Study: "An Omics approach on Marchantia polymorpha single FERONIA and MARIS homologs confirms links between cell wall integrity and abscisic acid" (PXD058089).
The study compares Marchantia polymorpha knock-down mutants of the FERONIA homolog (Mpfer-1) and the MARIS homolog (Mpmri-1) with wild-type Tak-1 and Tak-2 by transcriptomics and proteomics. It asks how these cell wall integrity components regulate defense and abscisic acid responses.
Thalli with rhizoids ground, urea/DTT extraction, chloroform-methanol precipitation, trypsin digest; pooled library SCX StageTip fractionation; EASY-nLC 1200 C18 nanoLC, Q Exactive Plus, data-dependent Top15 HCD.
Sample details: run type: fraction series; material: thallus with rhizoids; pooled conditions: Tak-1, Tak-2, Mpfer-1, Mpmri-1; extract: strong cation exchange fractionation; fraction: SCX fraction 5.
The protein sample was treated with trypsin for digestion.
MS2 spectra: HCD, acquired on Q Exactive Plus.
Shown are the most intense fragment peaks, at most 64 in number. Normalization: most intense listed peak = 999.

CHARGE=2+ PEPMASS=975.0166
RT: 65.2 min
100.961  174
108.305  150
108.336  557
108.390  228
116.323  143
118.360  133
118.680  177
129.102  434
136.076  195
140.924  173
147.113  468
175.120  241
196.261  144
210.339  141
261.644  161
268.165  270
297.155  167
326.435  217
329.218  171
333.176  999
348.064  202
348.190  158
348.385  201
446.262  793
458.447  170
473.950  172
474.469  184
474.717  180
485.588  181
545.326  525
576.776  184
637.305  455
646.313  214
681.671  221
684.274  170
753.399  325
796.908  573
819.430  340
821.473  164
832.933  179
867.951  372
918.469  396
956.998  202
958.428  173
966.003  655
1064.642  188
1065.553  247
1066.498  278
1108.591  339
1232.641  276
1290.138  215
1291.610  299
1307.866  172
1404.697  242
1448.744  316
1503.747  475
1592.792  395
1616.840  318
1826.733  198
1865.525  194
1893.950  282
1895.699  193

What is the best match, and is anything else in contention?
LTAASGPDKEASYIVIGEK [secure]

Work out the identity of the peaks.
147.113 y(1), 333.176 y(3), 446.262 y(4), 545.326 y(5), 821.473 y(7), 1108.591 y(10), 1448.744 y(13), 753.399 y(14)++, 1592.792 y(15), 796.908 y(15)++, 867.951 y(17)++, 918.469 y(18)++, 1291.610 b(13), 646.313 b(13)++, 1404.697 b(14), 1503.747 b(15), 1616.840 b(16), 129.102 y(1)-H2O, 268.165 b(3)-H2O, 637.305 b(13)-H2O++, 966.003 precursor-H2O++, 136.076 immonium Y

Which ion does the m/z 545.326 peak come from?
The signal at m/z 545.326 corresponds to y(5), namely the last 5 residues (VIGEK), charge 1+.